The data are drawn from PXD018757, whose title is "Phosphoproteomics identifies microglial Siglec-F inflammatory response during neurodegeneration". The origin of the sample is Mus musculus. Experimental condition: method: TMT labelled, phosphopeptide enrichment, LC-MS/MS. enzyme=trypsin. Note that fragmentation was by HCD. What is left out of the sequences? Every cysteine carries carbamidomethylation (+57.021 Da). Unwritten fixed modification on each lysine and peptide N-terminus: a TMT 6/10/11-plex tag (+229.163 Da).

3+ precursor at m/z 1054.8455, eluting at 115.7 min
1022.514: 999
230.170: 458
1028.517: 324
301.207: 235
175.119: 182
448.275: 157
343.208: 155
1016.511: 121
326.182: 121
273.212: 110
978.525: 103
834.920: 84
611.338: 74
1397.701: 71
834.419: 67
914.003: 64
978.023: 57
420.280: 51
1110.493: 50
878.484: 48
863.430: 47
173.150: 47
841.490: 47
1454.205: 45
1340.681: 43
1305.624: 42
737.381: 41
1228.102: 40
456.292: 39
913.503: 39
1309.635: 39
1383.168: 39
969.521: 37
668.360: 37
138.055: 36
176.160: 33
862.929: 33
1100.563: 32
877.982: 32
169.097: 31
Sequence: AFYGS(ph)EEDEAKGPGSEEAATAALPAR
Est. probability: 99%
Other contenders: none close
Formula: C128[13C]8H211N32[15N]2O50P
Theoretical neutral mass: 3161.4960 Da
Precursor mass error: +5.9 ppm
Matched intensity: 57%
Species: Mus musculus
Precursor neutral mass: 3161.515 Da
Order not fixed by the main ion series: S5-D8, P13-E17, A18-A22, P24-A25
Ions assigned:
mz,ion
175.119,y1
230.170,cleaved tag
273.212,a1
301.207,b1
326.182,y3-NH3
343.208,y3
420.280,a2
448.275,b2
456.292,y4
611.338,b3
668.360,b4
737.381,b5-H3PO4
834.419,b11-H3PO4++
834.920,b11-H3PO4++ iso1
841.490,y9
862.929,b12-H3PO4++
863.430,b12-H3PO4++ iso1
877.982,y16++
878.484,y16++ iso1
913.503,y17++
914.003,y17++ iso1
978.023,y18++
978.525,y18++ iso1
1110.493,b8-H3PO4
1340.681,y14
1397.701,y15